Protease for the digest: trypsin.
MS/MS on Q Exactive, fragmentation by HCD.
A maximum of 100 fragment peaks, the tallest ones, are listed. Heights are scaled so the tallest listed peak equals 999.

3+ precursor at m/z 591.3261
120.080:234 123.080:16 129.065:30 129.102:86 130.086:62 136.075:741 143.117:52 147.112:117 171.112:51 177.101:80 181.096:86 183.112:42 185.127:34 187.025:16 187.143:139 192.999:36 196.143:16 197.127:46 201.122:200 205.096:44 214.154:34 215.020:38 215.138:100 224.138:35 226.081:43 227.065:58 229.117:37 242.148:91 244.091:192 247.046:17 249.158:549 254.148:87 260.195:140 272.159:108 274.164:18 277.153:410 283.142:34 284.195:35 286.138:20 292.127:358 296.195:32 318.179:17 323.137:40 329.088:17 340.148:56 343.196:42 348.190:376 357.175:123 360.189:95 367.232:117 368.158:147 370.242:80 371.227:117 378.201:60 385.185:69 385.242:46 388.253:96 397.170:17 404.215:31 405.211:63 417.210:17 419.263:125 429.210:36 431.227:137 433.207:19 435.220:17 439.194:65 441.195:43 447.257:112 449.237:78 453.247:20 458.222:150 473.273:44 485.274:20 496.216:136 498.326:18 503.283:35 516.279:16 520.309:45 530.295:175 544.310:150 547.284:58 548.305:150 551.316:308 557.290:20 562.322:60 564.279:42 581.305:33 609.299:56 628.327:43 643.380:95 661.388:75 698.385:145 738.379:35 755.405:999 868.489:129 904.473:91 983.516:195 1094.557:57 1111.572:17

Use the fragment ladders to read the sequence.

In neutral form, the 3+ precursor at m/z 591.3261 has a mass of 1770.956 Da.

y ladder as read from the C-terminus, with water plus a proton (19.018) as the base:
y1 147.112: +128.094 = K
y2 260.195: +113.083 = L/I
y3 388.253: +128.058 = Q
y4 551.316: +163.063 = Y
y5 698.385: +147.069 = F
y6 755.405: +57.020 = G
y7 868.489: +113.084 = L/I
y8 983.516: +115.027 = D
y9 1111.572: +128.056 = Q
Delta mass, final y ion to intact peptide (MH+): 660.39 = unidentified residues

The b ladder begins at 1.007 (a proton) and is read from the N-terminus:
b2 277.153: +276.146 = possibly L/I + Y
b3 348.190: +71.037 = A
b4 447.257: +99.067 = V
b5 548.305: +101.048 = T
b6 661.388: +113.083 = L/I
b8 904.473: +243.085 = possibly D + Q, or E + N, or G + W

Partial sequence: (276.146 Da)AVTLQDLGFYQLK. I and L are not distinguished.

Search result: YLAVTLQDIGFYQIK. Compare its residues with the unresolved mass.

276.146 Da is YL, whose residues add up to 276.147.
Total: 1770.956 Da calculated, 1770.956 Da from the precursor.

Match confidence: confident, 99%
Marked peaks:
147.112,y1+
260.195,y2+
388.253,y3+
551.316,y4+
698.385,y5+
755.405,y6+
868.489,y7+
983.516,y8+
1111.572,y9+
277.153,b2+
348.190,b3+
447.257,b4+
548.305,b5+
661.388,b6+
904.473,b8+
129.102,y1-H2O+
130.086,y1-NH3+
370.242,y3-H2O+
371.227,y3-NH3+
738.379,y6-NH3+
547.284,y9-H2O++
530.295,b5-H2O+
643.380,b6-H2O+
249.158,a2+
419.263,a4+
520.309,a5+
143.117,int. AV-CO
171.112,int. AV
177.101,int. GF-CO
183.112,int. VT-H2O
185.127,int. LA
187.143,int. TL-CO
197.127,int. TL-H2O
201.122,int. VT
205.096,int. GF
214.154,int. LQ-CO
215.138,int. TL
229.117,int. DI
242.148,int. LQ
244.091,int. QD
254.148,int. AVT-H2O
272.159,int. AVT
284.195,int. LAV
286.138,int. DIG
292.127,int. YQ
318.179,int. IGF
343.196,int. TLQ
357.175,int. LQD
368.158,int. GFY
385.242,int. LAVT
405.211,int. YQI
433.207,int. DIGF
439.194,int. FYQ
458.222,int. TLQD
496.216,int. GFYQ
120.080,imm(F)
136.075,imm(Y)